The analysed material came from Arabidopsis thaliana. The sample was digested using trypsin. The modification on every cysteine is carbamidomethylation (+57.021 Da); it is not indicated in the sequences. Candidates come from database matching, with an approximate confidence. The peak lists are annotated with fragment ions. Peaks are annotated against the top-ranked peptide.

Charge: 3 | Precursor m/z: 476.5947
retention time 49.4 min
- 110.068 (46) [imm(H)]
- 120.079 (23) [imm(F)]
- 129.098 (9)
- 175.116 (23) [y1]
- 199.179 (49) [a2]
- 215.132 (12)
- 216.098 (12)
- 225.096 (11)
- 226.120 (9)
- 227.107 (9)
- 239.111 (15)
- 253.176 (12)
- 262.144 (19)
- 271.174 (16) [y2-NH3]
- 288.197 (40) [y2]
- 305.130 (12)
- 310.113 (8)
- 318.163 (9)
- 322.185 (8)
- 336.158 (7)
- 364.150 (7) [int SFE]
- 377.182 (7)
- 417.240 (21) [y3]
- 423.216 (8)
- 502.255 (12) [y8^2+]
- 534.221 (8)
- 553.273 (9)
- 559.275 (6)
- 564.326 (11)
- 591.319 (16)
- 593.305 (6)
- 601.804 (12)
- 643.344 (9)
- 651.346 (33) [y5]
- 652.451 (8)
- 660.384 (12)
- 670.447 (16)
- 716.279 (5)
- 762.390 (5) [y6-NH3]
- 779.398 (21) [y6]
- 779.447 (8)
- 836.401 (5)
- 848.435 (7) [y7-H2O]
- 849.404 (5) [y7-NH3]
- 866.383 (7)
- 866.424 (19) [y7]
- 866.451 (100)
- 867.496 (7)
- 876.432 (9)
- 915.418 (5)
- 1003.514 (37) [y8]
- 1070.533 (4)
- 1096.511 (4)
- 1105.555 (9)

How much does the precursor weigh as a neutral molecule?
By the relation M = (m/z − 1.00728) × 3, M is 1426.762 Da.

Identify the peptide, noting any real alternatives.
* LLPTHSQSFELR: 99%

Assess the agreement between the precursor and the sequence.
The calculated m/z is 476.5929, so the error is +3.8 ppm.

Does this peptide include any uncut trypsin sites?
Zero.

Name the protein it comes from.
Alpha-N-acetylglucosaminidase (NAGLU, Q9FNA3), residues 56 to 67 (not unique: other genes encoding it, 5).